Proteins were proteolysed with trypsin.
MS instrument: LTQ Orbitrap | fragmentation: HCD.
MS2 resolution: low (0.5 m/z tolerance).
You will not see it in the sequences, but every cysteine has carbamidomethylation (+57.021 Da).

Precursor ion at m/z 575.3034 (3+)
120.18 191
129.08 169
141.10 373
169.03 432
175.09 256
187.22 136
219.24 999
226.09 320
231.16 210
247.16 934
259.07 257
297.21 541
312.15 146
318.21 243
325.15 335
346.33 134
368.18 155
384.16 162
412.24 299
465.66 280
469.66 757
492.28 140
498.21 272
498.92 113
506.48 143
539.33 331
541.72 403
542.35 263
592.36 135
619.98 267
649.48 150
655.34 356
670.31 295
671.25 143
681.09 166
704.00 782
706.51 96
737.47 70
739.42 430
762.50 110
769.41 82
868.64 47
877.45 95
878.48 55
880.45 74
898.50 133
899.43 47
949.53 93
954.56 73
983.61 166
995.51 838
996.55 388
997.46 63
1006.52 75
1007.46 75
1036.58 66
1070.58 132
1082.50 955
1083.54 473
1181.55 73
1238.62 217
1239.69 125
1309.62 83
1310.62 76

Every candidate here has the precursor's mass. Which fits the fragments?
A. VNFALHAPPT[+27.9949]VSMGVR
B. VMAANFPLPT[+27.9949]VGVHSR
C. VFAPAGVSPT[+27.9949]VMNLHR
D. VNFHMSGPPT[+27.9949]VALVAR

Answer C: VFAPAGVSPT[+27.9949]VMNLHR.

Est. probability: 0.90
Identified fragments: y1 (175.09) | y2 (312.15) | y4 (539.33) | y5 (670.31) | y6 (769.41) | y7 (898.50) | y8 (995.51) | y8++ (498.21) | y9 (1082.50) | y9++ (541.72) | y10 (1181.55) | y11 (1238.62) | y11++ (619.98) | y12 (1309.62) | y12++ (655.34) | y13++ (704.00) | y14++ (739.42) | b2 (247.16) | b3 (318.21) | y7-H2O (880.45) | b11-H2O (1036.58) | a2 (219.24) | y13+++ or b10-H2O++ (469.66) | imm. F (120.18) | y5 iso1 (671.25) | y7 iso1 (899.43) | y8 iso1 (996.55) | y9 iso1 (1083.54) | y11 iso1 (1239.69) | y12 iso1 (1310.62)